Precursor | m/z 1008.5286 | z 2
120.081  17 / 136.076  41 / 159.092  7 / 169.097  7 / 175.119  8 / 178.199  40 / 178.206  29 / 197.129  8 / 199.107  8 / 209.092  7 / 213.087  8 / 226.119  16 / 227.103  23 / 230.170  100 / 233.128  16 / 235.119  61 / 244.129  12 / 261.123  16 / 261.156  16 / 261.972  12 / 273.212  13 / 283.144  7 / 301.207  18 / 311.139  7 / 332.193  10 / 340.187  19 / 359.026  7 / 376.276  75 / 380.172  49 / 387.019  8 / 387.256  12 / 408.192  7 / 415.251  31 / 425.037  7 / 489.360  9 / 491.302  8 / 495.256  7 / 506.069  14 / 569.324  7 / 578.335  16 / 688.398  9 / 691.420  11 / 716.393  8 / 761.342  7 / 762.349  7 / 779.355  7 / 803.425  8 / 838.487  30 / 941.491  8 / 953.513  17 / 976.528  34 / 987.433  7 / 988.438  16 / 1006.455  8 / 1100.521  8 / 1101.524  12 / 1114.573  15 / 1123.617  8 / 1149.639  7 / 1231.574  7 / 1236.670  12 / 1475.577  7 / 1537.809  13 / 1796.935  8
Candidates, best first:
* [+229.1629]-ANPGFSM[+15.9949]LDFLSDK[+229.1629] [99%]
Explained intensity: 44% | Bond coverage: 11 of 13 | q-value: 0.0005 | Observed mass: 2015.043 Da | Stretches of unproven order: P3-G4, M7-L8
Assigned peaks: 120.08 = immonium F | 230.17 = whole tag | 273.21 = a1 | 301.21 = b1 | 376.28 = y1 | 387.26 = a2 | 415.25 = b2 | 491.30 = y2 | 569.32 = b4 | 578.34 = y3 | 688.40 = a5 | 691.42 = y4 | 716.39 = b5 | 803.43 = b6 | 838.49 = y5 | 953.51 = y6 | 976.53 = prec-CH4SO²⁺ | 1114.57 = b9-CH4SO | 1149.64 = y8-CH4SO | 1236.67 = y9-CH4SO | 1537.81 = y12-CH4SO

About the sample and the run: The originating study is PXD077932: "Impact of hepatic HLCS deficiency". The sample is from Mus musculus. Experimental condition: run type: fraction series; material: liver; genotype: Hlcs floxed; time: 24 h fasted; tmt mix: eGFP-injected control and iCre-injected Hlcs liver knockout; fraction: 6. Digestion was done with trypsin. Fragmentation was carried out by HCD, with Orbitrap Fusion Lumos as the instrument.